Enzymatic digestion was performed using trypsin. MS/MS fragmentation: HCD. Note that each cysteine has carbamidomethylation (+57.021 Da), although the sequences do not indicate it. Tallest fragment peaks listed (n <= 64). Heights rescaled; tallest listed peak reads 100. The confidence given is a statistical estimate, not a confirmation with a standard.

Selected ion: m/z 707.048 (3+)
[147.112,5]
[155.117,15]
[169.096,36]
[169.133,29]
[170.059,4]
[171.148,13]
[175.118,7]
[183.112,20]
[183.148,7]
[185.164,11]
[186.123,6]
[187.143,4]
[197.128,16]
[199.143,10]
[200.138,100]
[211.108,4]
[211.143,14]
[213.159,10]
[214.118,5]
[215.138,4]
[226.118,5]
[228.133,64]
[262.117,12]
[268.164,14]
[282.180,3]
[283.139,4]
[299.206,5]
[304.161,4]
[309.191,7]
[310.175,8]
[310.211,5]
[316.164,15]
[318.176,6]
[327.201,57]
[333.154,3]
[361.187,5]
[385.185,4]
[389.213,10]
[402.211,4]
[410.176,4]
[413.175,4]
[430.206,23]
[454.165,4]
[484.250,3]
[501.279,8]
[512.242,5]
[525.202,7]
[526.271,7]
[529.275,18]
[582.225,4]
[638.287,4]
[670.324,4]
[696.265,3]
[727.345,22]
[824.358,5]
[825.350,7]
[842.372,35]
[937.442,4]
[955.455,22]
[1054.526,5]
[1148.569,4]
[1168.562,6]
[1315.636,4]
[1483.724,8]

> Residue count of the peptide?
It has 21 residues.

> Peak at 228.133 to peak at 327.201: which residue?
That is a gap of 99.068, so it matches valine (V) (residue mass 99.068).

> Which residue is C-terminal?
Lysine, written K.

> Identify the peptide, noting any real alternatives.
#1 NLVLPVPAFNVIN(deam)GGSHAGNK (confidence 0.99)

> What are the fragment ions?
y1 +K 147.11; y3 +GN 318.18; y4 +A 389.21; y5 +H 526.27; y7 +GS 670.32; y8 +G 727.35; y9 +N(deam) 842.37; y10 +I 955.46; y11 +V 1054.53; y12 +N 1168.56; y13 +F 1315.64; y15 +PA 1483.72; b2 +NL 228.13; b3 +V 327.20; y9-H2O 824.36; y9-NH3 825.35; y9-NH3++ 413.18; y10-H2O 937.44; b2-NH3 211.11; b3-H2O 309.19; b3-NH3 310.18; a2 200.14; a3 299.21; int PA 169.10; int PV-CO 169.13; int LP-CO 183.15; int LV-CO 185.16; int NV-CO 186.12; int PV 197.13; int LP 211.14; int LV 213.16; int NV 214.12; int FN 262.12; int VPA 268.16; int VLP 310.21; int PAF 316.16; int AFN 333.15; int FNV 361.19; int PAFN 430.21; int PAFNV 529.28

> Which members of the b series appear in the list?
b2 and b3.

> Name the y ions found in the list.
y1, y3, y4, y5, y7, y8, y9, y10, y11, y12, y13 and y15.